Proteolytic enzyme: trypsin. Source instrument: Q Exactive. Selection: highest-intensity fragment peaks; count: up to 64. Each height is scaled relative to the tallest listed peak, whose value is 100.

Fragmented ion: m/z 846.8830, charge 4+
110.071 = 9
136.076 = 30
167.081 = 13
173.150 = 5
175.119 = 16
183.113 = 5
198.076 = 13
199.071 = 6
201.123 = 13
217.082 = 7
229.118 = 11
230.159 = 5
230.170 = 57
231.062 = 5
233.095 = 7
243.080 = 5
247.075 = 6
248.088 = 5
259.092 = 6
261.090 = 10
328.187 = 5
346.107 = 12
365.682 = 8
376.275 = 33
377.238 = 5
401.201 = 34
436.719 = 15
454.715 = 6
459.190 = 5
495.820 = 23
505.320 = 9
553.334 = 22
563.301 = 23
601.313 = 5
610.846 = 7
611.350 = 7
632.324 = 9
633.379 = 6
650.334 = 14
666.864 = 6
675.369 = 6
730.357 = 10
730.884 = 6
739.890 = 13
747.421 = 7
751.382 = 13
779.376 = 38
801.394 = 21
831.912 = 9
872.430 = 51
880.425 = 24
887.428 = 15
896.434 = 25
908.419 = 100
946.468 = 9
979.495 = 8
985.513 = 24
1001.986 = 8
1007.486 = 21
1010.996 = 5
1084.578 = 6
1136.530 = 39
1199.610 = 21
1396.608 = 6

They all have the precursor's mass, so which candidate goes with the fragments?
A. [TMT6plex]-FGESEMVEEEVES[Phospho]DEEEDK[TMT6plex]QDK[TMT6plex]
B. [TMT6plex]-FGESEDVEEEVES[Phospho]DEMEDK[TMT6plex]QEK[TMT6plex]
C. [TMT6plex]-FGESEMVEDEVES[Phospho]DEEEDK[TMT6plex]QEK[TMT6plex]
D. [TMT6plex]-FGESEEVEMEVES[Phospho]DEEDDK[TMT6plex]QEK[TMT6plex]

Answer: D
Matched b and y fragment ions: 9 for A, 9 for B, 10 for C and 16 for D.

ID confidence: 99%
Marked peaks:
199.071  internal-ES-H2O
201.123  internal-EV-CO
217.082  internal-ES
229.118  internal-EV
230.170  intact tag
231.062  internal-DD
233.095  internal-EM-CO
243.080  internal-EM-H2O
259.092  internal-EE
261.090  internal-EM
376.275  y1
377.238  b1
495.820  y4(2+)
505.320  y2
553.334  y5(2+)
563.301  b3
610.846  y6(2+)
611.350  y6(2+) 13C
632.324  b4-H2O
633.379  y3
650.334  b4
675.369  y7(2+)
730.884  y8-H2O(2+)
739.890  y8(2+)
751.382  a5
779.376  b5
831.912  y10-H3PO4(2+)
880.425  a6
896.434  y11-H3PO4(2+)
908.419  b6
979.495  a7
1007.486  b7
1136.530  b8
1396.608  b10